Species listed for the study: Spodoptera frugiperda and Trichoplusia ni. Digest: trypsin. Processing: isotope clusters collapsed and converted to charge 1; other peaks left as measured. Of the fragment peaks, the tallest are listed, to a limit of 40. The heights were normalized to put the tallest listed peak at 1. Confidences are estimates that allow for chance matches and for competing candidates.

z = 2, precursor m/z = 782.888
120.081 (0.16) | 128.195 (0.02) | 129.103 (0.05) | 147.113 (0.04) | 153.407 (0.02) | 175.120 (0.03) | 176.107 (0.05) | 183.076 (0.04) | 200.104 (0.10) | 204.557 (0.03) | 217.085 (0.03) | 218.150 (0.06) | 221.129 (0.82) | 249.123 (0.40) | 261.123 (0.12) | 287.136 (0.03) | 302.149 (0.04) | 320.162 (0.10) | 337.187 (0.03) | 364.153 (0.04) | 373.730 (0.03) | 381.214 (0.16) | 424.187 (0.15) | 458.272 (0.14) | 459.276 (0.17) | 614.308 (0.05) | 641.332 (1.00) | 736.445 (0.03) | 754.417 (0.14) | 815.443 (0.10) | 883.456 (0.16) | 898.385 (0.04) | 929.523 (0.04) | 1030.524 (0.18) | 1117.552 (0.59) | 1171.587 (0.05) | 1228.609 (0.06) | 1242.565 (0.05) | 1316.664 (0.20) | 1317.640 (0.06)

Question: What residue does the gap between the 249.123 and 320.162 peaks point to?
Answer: The residue mass of alanine (A) is 71.037, which matches the gap of 71.039.

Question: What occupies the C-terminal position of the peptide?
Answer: K (lysine).

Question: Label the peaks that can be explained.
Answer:
147.11,y1
218.15,y2
381.21,y3
641.33,y5
754.42,y6
883.46,y7
1030.52,y8
1117.55,y9
1316.66,y11
249.12,b2
320.16,b3
129.10,y1-H2O
614.31,y10-H2O²⁺
302.15,b3-H2O
221.13,a2
200.10,internal AQ
261.12,internal PY
287.14,internal AQS
364.15,internal SFE
424.19,internal PYY
120.08,imm. F

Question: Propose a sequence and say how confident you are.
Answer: TFAQSFELPYYAK
How sure: very high

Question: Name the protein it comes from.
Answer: Origin recognition complex subunit 5 (SFRICE_018215, A0A2H1WHN0, Spodoptera frugiperda), residues 320 to 332; it is shared, with other genes numbering 2.

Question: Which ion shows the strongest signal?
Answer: At m/z 641.332: y5, corresponding to the last 5 residues (PYYAK), charge 1+.